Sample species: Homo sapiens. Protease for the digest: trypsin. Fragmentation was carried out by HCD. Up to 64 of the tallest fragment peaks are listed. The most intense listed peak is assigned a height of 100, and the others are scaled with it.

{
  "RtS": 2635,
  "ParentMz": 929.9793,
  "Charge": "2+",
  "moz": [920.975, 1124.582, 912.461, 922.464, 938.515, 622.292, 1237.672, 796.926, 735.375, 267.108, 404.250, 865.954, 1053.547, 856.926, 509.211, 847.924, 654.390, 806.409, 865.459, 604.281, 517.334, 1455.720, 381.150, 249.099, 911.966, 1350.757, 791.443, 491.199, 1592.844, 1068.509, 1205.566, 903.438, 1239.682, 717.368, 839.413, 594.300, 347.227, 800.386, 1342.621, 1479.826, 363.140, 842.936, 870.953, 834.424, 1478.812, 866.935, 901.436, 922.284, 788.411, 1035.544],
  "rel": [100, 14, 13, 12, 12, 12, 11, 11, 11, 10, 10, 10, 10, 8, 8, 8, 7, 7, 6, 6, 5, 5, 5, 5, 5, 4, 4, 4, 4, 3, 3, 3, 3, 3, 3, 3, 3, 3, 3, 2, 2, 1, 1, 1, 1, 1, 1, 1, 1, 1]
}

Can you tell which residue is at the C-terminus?
Lysine, written K.

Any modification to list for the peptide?
No.

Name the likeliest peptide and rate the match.
EHNQLLADFHHIGSIK - almost certain

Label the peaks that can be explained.
920.98 prec-H2O^2 | 1124.58 y10 | 938.52 y8 | 622.29 b5 | 1237.67 y11 | 796.93 y14^2 | 735.38 b6 | 267.11 b2 | 404.25 y4 | 865.95 y15^2 M+1 | 1053.55 y9 | 856.93 b15^2 | 509.21 b4 | 847.92 b15-H2O^2 | 654.39 y6 | 806.41 b7 | 865.46 y15^2 | 604.28 b5-H2O | 517.33 y5 | 1455.72 b12 | 381.15 b3 | 249.10 b2-H2O | 1350.76 y12 | 791.44 y7 | 491.20 b4-H2O | 1592.84 y14 | 1068.51 b9 | 1205.57 b10 | 903.44 b8-H2O | 717.37 b6-H2O | 594.30 a5 | 347.23 y3 | 800.39 b14^2 | 1342.62 b11 | 363.14 b3-H2O | 1478.81 y13 | 788.41 b7-H2O | 1035.54 y9-H2O

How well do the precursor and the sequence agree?
Error -2.4 ppm vs. calculated m/z 929.9816.

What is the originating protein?
Ly6/PLAUR domain-containing protein 4 (LYPD4, Q6UWN0), residues 194 to 209.

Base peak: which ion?
m/z 920.975, ion prec-H2O^2, the whole peptide after loss of water.

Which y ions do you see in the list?
y3, y4, y5, y6, y7, y8, y9, y10, y11, y12, y13, y14 and y15.